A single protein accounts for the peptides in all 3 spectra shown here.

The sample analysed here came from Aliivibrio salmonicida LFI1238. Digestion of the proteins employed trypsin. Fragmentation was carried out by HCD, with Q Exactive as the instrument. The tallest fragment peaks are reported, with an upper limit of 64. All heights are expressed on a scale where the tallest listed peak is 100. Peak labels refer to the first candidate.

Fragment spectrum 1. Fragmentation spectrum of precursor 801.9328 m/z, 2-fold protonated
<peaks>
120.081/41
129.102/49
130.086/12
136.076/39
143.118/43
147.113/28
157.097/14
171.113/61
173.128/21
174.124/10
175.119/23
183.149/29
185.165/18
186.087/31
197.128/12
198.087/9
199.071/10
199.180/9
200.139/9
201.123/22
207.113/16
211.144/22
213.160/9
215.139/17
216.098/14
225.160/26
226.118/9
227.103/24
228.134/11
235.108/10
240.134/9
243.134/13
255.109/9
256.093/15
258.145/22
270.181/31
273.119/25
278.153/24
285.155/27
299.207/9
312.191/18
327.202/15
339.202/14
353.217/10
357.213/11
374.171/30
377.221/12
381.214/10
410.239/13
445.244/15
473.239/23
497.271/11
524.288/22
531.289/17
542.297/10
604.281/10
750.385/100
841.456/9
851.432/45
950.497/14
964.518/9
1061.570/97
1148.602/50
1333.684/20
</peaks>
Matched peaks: 120.081 is immonium F | 129.102 is y1-H2O | 130.086 is y1-NH3 | 143.118 is a2 | 147.113 is y1 | 157.097 is internal VG | 171.113 is b2 | 183.149 is internal PI-CO | 185.165 is internal LV-CO | 186.087 is internal GQ | 197.128 is internal IT-H2O | 198.087 is internal QS-H2O | 211.144 is internal PI | 213.160 is internal LV | 215.139 is internal IT | 216.098 is internal QS | 227.103 is internal PE | 255.109 is internal GQS-H2O | 270.181 is b3 | 273.119 is internal GQS | 278.153 is y2 | 285.155 is internal VGQ | 299.207 is a4 | 312.191 is internal PIT | 327.202 is b4 | 374.171 is internal PEF | 377.221 is y3 | 473.239 is internal PEFV | 524.288 is y4 | 531.289 is y9 2+ | 542.297 is b6 | 604.281 is internal PEFVM | 750.385 is y6 | 851.432 is y7 | 964.518 is y8 | 1061.570 is y9 | 1148.602 is y10 | 1333.684 is y12
Sequences that fit:
  GLVGQSPITPEFVMK	almost certain

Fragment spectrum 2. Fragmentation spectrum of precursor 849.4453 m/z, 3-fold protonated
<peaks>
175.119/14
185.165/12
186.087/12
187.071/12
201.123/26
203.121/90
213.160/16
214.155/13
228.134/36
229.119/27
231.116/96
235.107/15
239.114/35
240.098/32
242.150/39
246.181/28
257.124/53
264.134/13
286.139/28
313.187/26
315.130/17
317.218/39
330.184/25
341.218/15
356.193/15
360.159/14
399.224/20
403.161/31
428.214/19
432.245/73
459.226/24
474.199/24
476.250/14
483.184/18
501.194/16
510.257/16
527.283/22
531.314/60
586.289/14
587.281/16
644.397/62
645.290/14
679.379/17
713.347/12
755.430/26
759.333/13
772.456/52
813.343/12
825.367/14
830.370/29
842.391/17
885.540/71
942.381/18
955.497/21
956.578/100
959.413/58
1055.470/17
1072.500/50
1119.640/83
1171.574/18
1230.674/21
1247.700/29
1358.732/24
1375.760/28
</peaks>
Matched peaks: 185.165 is internal LV-CO | 186.087 is internal NA | 187.071 is internal EG | 201.123 is internal VE-CO | 203.121 is a2 | 213.160 is internal LV | 214.155 is internal LQ-CO | 228.134 is internal VQ | 229.119 is internal VE | 231.116 is b2 | 235.107 is internal YA | 242.150 is internal LQ | 246.181 is y2 | 257.124 is internal QQ | 286.139 is internal VEG | 313.187 is internal ALQ | 315.130 is internal ENA | 317.218 is y3 | 330.184 is b3 | 341.218 is internal LVQ | 356.193 is internal VQQ | 360.159 is internal MVE | 399.224 is internal IVDA | 428.214 is internal NAEL | 432.245 is y4 | 459.226 is b4 | 476.250 is internal QYAL | 531.314 is y5 | 644.397 is y6 | 645.290 is b6 | 679.379 is y12-H2O 2+ | 755.430 is y7-NH3 | 759.333 is b7 | 772.456 is y7 | 813.343 is b8-NH3 | 830.370 is b8 | 885.540 is y8 | 942.381 is b9-NH3 | 956.578 is y9 | 959.413 is b9 | 1055.470 is b10-NH3 | 1072.500 is b10 | 1119.640 is y10 | 1171.574 is b11 | 1230.674 is y11-NH3 | 1247.700 is y11 | 1358.732 is y12-NH3 | 1375.760 is y12
Sequences that fit:
  VMVEGENAELVQQYALQIVDAVK	almost certain

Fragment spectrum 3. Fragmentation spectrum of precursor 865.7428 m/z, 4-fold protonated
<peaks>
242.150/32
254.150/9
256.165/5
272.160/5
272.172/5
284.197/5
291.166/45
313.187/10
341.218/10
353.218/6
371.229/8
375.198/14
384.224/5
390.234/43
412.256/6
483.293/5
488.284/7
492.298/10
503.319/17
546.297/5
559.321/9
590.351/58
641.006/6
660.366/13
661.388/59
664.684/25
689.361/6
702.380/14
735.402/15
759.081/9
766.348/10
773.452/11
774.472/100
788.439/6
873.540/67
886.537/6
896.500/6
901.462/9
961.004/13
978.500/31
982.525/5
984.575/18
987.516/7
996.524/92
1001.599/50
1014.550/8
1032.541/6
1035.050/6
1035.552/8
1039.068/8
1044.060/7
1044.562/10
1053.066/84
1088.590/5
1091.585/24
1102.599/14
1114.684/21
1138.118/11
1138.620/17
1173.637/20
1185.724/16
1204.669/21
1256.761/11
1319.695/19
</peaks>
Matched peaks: 242.150 is b3 | 254.150 is internal IAS-H2O | 256.165 is internal AAL | 272.160 is internal IAS | 284.197 is internal AIV | 291.166 is y3 | 313.187 is internal ALQ | 341.218 is internal LQV | 371.229 is internal VIAS | 384.224 is internal AALQ | 390.234 is y4 | 412.256 is internal ALQV | 492.298 is y10-H2O 2+ | 503.319 is y5 | 546.297 is b11 2+ | 590.351 is y6 | 641.006 is b19 3+ | 661.388 is y7 | 664.684 is b20 3+ | 702.380 is b21 3+ | 735.402 is b22 3+ | 759.081 is b23 3+ | 766.348 is b8 | 774.472 is y8 | 873.540 is y9 | 961.004 is b19 2+ | 978.500 is b10 | 984.575 is y10-NH3 | 987.516 is b20-H2O 2+ | 996.524 is b20 2+ | 1001.599 is y10 | 1044.060 is b21-H2O 2+ | 1044.562 is b21-NH3 2+ | 1053.066 is b21 2+ | 1091.585 is b11 | 1102.599 is b22 2+ | 1114.684 is y11 | 1138.118 is b23 2+ | 1138.620 is b23 2+ isotope | 1173.637 is b24 2+ | 1185.724 is y12 | 1204.669 is b12 | 1256.761 is y13 | 1319.695 is b13
Sequences that fit:
  IGAENSGHVILLDKVTTGDAIVAALQVIASIVGSK	almost certain

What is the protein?
Phosphoglucosamine mutase (glmM, B6END8).

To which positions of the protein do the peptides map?
GLVGQSPITPEFVMK (14-28), IGAENSGHVILLDKVTTGDAIVAALQVIASIVGSK (322-356), VMVEGENAELVQQYALQIVDAVK (420-442).

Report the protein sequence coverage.
73 of 445 residues covered (16%).